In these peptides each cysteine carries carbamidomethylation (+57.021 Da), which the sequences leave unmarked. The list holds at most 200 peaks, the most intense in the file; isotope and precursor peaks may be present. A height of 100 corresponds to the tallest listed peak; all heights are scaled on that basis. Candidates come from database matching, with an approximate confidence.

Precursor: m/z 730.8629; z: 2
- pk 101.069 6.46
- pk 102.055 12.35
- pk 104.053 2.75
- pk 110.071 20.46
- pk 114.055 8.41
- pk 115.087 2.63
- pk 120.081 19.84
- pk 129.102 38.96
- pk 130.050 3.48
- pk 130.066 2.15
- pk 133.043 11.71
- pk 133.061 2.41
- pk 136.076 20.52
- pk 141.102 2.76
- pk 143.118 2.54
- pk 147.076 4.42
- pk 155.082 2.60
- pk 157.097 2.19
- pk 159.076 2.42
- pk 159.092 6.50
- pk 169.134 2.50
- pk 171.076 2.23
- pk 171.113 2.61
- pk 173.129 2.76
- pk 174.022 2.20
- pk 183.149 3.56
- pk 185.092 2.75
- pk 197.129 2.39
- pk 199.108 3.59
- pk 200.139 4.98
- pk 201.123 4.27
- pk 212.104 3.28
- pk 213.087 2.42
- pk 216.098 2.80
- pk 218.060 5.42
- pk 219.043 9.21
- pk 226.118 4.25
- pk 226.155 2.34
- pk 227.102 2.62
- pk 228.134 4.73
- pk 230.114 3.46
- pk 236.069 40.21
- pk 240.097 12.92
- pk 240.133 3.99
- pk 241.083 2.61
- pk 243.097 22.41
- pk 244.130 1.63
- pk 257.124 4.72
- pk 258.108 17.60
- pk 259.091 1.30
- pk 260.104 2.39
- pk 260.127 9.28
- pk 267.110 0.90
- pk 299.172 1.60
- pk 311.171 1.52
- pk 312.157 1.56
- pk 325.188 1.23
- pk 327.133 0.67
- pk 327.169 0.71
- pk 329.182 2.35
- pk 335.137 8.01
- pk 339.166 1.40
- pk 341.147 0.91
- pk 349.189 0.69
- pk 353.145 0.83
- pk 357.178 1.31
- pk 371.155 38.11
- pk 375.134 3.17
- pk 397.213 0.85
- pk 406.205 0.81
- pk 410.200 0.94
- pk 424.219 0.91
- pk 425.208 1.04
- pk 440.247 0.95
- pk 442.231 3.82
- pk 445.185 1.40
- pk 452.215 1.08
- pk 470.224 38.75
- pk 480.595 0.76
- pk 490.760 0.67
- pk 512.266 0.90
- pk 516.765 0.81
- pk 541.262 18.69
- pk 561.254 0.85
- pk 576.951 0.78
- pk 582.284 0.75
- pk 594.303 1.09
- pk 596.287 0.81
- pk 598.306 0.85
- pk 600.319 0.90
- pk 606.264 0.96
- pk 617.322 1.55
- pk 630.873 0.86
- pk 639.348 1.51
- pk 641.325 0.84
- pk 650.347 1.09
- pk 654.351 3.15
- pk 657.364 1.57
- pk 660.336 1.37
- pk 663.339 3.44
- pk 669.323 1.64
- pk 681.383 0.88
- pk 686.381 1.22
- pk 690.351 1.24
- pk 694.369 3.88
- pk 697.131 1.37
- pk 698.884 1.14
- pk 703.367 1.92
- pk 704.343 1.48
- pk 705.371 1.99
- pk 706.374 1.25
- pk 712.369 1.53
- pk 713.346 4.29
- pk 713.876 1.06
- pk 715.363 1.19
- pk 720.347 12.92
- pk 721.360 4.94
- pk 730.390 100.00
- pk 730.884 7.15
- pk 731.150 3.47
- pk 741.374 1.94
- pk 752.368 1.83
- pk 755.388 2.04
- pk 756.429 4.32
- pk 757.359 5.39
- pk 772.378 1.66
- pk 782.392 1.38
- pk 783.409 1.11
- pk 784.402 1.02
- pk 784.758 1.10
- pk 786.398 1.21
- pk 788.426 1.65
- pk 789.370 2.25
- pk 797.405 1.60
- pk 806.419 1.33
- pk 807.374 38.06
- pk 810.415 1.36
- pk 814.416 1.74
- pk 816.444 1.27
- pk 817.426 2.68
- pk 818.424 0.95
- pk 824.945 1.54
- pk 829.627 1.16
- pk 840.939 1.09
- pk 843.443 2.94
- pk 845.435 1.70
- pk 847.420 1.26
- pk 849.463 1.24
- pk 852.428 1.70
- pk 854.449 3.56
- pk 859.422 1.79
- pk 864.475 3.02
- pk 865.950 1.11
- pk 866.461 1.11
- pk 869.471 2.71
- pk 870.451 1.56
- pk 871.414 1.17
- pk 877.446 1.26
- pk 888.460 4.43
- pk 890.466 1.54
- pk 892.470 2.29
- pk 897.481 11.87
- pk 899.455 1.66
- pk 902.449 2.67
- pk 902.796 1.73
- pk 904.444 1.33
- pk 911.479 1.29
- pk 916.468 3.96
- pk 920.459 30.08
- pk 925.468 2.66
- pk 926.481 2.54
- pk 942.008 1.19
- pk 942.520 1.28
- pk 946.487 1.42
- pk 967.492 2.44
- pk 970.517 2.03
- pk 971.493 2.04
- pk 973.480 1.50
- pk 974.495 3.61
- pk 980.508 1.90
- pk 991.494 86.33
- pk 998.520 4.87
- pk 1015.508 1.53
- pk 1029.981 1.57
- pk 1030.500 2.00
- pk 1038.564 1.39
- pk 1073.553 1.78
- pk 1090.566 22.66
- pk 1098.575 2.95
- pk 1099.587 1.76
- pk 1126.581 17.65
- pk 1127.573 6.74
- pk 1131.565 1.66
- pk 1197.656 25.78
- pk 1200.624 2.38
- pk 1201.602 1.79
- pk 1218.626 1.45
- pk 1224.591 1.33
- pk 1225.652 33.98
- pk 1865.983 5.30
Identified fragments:
ion	m/z
y2	236.069
y3	335.137
y6	720.347
y7	807.374
y8	920.459
y9	991.494
y10	1090.566
y11	1218.626
b1	114.055
b2	243.097
b3	371.155
b4	470.224
b5	541.262
b6	654.351
b7	741.374
b8	897.481
b9	998.520
b10	1126.581
b11	1225.652
y2-H2O	218.060
y4-H2O	445.185
y7-H2O	789.370
y8-H2O	902.449
y9-H2O	973.480
y10-NH3	1073.553
y11-H2O	1200.624
y11-NH3	1201.602
b3-H2O	353.145
b4-H2O	452.215
b9-H2O	980.508
b9-H2O^2	490.760
a4	442.231
a11	1197.656
internal VA-CO	143.118
internal VA	171.113
internal LS-CO	173.129
internal QV-CO	200.139
internal LS	201.123
internal TQ-H2O	212.104
internal QV	228.134
internal TQ	230.114
internal EQ-H2O	240.097
internal EQ	258.108
internal VC	260.104
internal QVA	299.172
internal TQV-H2O	311.171
internal TQV	329.182
internal EQV-H2O	339.166
internal EQV	357.178
imm(E)	102.055
imm(C(cam))	133.043
Proposed peptide: [Acetyl]-AEQVALSRTQVCG - confident
Modifications: acetylation on the N-terminus; Elemental formula: C59H101N19O22S; Theoretical neutral mass: 1459.7089 Da; Precursor mass error: +1.6 ppm; Explained intensity: 53%; Cleavages seen: 11 of 12; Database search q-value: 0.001; From protein: Glucose-6-phosphate 1-dehydrogenase X (G6pdx, Q00612); Position in protein: 2-14

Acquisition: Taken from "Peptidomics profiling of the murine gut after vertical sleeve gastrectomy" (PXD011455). The sample originates from Mus musculus. The sample: extract: 80% acetonitrile supernatant, HLB solid phase extraction, reduced and alkylated peptides. No digest: the peptides were measured without adding a protease. Which instrument? Q Exactive.